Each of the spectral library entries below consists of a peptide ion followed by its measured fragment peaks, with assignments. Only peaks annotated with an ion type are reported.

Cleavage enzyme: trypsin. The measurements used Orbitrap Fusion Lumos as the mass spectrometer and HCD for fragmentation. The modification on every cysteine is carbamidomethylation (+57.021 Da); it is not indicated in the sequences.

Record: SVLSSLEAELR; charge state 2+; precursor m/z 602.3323
86.097 <999> (imm(L/I))
102.055 <91> (imm(E))
159.113 <700> (a2)
169.098 <192> (b2-H2O)
175.120 <282> (y1)
187.108 <712> (b2)
288.204 <152> (y2)
300.193 <112> (b3)
417.247 <69> (y3)
488.284 <138> (y4)
617.327 <223> (y5)
730.410 <122> (y6)
817.443 <277> (y7)
904.474 <505> (y8)
1017.558 <290> (y9)
Posterior probability: 0.99

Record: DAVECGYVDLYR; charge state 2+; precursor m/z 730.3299
102.055 <80> (imm(E))
133.043 <88> (imm(C(cam)))
136.076 <416> (imm(Y))
143.118 <148> (int AV-CO)
159.077 <696> (a2)
171.113 <134> (int AV)
175.120 <460> (y1)
187.072 <966> (b2)
201.124 <224> (int VE-CO)
211.108 <141> (int VE-H2O)
229.119 <316> (int VE)
258.146 <104> (a3)
272.071 <80> (int EC-H2O)
286.141 <529> (b3)
290.082 <106> (int EC)
338.184 <223> (y2)
381.124 <96> (int CGY)
389.150 <102> (int VEC)
415.184 <152> (b4)
451.268 <452> (y3)
566.295 <513> (y4)
665.364 <499> (y5)
828.427 <260> (y6)
885.449 <942> (y7)
1045.479 <999> (y8)
1156.514 <129> (y9-H2O)
1174.521 <711> (y9)
Posterior probability: 0.99

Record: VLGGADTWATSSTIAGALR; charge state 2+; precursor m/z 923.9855
159.092 <191> (imm(W))
175.120 <510> (y1)
185.166 <457> (a2)
213.161 <232> (b2)
228.135 <208> (int LGG)
242.151 <173> (int IAG)
301.116 <188> (int GGAD)
327.204 <137> (b4)
373.210 <296> (int STIA)
416.264 <187> (y4)
487.301 <250> (y5)
788.465 <214> (y8)
875.498 <415> (y9)
976.546 <755> (y10)
1047.584 <999> (y11)
1233.663 <527> (y12)
1334.709 <245> (y13)
1449.738 <183> (y14)
Posterior probability: 0.99